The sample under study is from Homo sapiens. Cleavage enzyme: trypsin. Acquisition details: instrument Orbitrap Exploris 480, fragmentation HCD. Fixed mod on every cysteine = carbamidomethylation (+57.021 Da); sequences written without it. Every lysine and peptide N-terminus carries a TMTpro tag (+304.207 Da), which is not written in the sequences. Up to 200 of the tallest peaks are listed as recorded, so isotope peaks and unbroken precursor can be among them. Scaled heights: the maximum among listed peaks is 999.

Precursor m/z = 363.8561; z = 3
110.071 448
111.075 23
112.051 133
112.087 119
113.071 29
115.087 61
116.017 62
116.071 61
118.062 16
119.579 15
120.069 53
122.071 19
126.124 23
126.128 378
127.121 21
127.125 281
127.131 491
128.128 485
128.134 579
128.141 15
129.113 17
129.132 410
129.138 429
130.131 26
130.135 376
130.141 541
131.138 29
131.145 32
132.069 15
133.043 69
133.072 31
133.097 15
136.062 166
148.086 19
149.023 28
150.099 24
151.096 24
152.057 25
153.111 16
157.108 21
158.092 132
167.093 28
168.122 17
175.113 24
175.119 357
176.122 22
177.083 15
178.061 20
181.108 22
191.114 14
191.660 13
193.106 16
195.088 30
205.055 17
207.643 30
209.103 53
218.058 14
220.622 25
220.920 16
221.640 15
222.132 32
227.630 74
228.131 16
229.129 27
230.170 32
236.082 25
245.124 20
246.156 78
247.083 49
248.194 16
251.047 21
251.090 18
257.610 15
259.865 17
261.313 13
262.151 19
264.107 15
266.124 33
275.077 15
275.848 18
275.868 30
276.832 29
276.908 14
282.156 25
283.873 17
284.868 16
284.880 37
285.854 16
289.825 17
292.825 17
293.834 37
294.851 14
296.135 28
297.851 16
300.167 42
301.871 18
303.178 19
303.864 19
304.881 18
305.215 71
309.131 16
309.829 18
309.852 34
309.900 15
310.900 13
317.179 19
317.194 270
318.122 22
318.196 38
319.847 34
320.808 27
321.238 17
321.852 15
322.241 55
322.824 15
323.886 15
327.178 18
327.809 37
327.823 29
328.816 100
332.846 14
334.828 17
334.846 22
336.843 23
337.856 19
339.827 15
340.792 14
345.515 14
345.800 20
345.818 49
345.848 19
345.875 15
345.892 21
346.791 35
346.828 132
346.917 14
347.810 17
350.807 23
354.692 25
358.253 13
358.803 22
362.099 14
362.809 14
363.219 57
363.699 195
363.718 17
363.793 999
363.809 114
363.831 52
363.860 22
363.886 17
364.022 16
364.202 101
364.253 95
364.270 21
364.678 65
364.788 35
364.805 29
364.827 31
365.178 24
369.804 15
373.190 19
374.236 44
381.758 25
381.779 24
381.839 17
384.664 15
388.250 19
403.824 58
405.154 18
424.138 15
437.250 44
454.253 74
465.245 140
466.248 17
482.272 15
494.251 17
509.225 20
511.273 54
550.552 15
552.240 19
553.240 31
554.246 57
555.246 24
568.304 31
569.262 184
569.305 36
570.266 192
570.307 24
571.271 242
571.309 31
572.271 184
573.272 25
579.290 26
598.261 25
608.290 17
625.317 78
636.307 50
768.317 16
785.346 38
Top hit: CNGHAAR
Chance of being right: 99%
Competing matches: -
Modified residues: only the fixed ones | Formula: C37[13C]7H73N15[15N]2O13S | Calculated mass: 1088.5470 Da | Backbone bonds with an ion: 6 of 6 | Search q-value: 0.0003 | Protein match: Netrin-1 (NTN1, O95631) | Residues: 287-293 | Species: Homo sapiens | Measured neutral mass: 1088.546 Da | Order not shown by the fragments: none
Interpreted peaks:
110.071 → immonium H
111.075 → immonium H isotope
112.087 → immonium R-NH3
126.124 → tag reporter
126.128 → tag reporter
127.121 → tag reporter
127.125 → tag reporter
127.131 → tag reporter
128.128 → tag reporter
128.134 → tag reporter
128.141 → tag reporter
129.113 → immonium R
129.132 → tag reporter
129.138 → tag reporter
130.131 → tag reporter
130.135 → tag reporter
130.141 → tag reporter
131.138 → tag reporter
131.145 → tag reporter
133.043 → immonium C(cam)
157.108 → y1-H2O
158.092 → y1-NH3
175.119 → y1
176.122 → y1 isotope
227.630 → y4 2+
228.131 → y4 2+ isotope
229.129 → y2-NH3
246.156 → y2
266.124 → GHA internal
300.167 → y3-NH3
305.215 → whole tag
309.131 → NGH internal
317.194 → y3
318.196 → y3 isotope
437.250 → a1
454.253 → y4
465.245 → b1
466.248 → b1 isotope
494.251 → y5-NH3
511.273 → y5
579.290 → b2
608.290 → y6-NH3
625.317 → y6
636.307 → b3